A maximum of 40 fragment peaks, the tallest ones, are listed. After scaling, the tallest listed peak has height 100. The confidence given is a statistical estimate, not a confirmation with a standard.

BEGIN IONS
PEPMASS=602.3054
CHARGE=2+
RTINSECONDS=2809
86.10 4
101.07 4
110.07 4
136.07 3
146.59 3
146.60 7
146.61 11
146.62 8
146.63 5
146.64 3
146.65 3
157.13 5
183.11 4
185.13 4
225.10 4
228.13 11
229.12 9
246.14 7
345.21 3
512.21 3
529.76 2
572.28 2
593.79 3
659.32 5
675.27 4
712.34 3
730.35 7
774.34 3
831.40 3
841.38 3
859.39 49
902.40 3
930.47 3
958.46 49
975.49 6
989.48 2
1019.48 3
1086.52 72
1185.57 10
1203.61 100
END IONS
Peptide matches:
1) ALYSHSAEVQV: firm, 99%
Calculated mass: 1202.5932 Da
Intensity explained: 82%
Bond coverage: 7 of 10
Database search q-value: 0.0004
Protein: Ubiquitin carboxyl-terminal hydrolase 34 (USP34, Q70CQ2)
Residues: 976-986
Protein's organism: Homo sapiens
Explained peaks: [(86.10, "imm. L/I"), (101.07, "imm. Q"), (110.07, "imm. H"), (136.07, "imm. Y"), (157.13, "a2+"), (185.13, "b2+"), (225.10, "internal-SH"), (228.13, "y2-H2O+"), (229.12, "y2-NH3+"), (246.14, "y2+"), (345.21, "y3+"), (572.28, "b5+"), (593.79, "prec-NH3++"), (659.32, "b6+"), (712.34, "b7-H2O+"), (730.35, "b7+"), (831.40, "a8+"), (841.38, "b8-H2O+"), (859.39, "b8+"), (930.47, "a9+"), (958.46, "b9+"), (1019.48, "y9+"), (1086.52, "b10+"), (1203.61, "prec+")]

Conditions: This sample is of Homo sapiens origin. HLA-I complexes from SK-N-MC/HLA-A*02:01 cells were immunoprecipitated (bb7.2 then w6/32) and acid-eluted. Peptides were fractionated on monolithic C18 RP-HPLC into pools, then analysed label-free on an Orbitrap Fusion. No protease digestion was performed before the peptides were measured. Recorded on Orbitrap Fusion.